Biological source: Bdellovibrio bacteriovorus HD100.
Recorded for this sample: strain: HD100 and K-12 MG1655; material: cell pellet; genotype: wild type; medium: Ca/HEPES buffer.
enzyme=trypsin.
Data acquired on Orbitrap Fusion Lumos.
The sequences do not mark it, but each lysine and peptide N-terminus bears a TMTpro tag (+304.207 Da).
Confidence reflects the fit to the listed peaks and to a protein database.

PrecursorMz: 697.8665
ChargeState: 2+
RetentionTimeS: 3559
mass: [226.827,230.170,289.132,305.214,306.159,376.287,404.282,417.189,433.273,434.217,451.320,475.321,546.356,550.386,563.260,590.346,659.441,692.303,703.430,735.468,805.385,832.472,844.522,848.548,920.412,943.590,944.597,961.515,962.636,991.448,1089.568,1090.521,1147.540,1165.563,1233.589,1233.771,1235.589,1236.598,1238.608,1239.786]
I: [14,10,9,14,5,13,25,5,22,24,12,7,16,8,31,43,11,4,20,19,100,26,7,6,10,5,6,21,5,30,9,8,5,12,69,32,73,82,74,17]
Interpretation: VADLEEQMR
Assignment confidence: confident, 99%
Modified residues: only the fixed ones; Elemental formula: C52[13C]7H100N14[15N]2O20S; Calculated monoisotopic mass: 1393.7196 Da; Error: -0.8 ppm; Protein match: Uncharacterized protein (Bd0635, Q6MQ49); Location: 51-59; Measured neutral mass: 1393.718 Da; Order not shown by the fragments: M8-R9
Fragment ions: 805.385 [y6], 590.346 [b3], 563.260 [y4], 991.448 [y8], 832.472 [b5], 404.282 [b1], 434.217 [y3], 961.515 [b6], 703.430 [b4], 305.214 [intact tag], 376.287 [a1], 920.412 [y7], 289.132 [y2-NH3], 1089.568 [b7], 475.321 [b2], 306.159 [y2], 417.189 [y3-NH3], 692.303 [y5]
Probable co-eluting peptide: QLIGQVK, charge 2, m/z 697.45; its peaks: 451.320 [y1], 546.356 [b2], 550.386 [y2], 659.441 [b3], 735.468 [y4], 844.522 [b5], 848.548 [y5], 943.590 [b6]